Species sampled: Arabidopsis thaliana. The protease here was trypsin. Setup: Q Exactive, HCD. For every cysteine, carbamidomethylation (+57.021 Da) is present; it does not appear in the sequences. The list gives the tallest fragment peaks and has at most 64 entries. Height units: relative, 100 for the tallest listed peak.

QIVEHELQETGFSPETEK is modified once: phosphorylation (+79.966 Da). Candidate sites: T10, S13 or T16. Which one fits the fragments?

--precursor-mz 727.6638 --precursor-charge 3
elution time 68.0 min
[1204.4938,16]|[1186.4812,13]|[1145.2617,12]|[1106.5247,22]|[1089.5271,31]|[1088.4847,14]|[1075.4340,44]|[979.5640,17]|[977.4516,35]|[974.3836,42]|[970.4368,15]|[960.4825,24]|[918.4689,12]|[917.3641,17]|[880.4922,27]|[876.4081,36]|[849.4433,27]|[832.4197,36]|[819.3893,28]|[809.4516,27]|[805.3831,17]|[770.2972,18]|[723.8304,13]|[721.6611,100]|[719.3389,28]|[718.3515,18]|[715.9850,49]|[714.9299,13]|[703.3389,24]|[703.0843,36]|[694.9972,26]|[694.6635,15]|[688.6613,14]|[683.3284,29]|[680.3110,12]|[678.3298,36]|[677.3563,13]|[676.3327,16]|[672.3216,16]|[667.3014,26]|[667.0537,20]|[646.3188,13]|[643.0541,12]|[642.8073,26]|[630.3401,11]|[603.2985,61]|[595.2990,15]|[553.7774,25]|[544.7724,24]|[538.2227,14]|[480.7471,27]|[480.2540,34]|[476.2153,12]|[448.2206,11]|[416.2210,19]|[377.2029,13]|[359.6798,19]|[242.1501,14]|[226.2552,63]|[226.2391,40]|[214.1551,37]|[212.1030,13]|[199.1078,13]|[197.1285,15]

QIVEHELQETGFS[Phospho]PETEK, modified at S13. Compatible with y6 at 770.2972, y7 at 917.3641 and y8 at 974.3836: S13. Not compatible: T10. The ion evidence from y3 at 377.2029 and y5 at 603.2985 matches a modified S13 and not a modification on T16.

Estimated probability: 99%
Matched peaks: 214.1551 is a2 | 242.1501 is b2 | 359.6798 is b6-H2O++ | 377.2029 is y3 | 416.2210 is b7-H2O++ | 480.2540 is b8-H2O++ | 480.7471 is b8-NH3++ | 538.2227 is y9++ | 544.7724 is b9-H2O++ | 553.7774 is b9++ | 595.2990 is b10-H2O++ | 603.2985 is y5 | 672.3216 is y6-H3PO4 | 694.9972 is precursor-H3PO4+++ | 718.3515 is b6-H2O | 719.3389 is b6-NH3 | 721.6611 is precursor-H2O+++ | 770.2972 is y6 | 819.3893 is y7-H3PO4 | 832.4197 is b7-NH3 | 849.4433 is b7 | 876.4081 is y8-H3PO4 | 917.3641 is y7 | 960.4825 is b8-NH3 | 974.3836 is y8 | 977.4516 is y9-H3PO4 | 1075.4340 is y9 | 1089.5271 is b9-NH3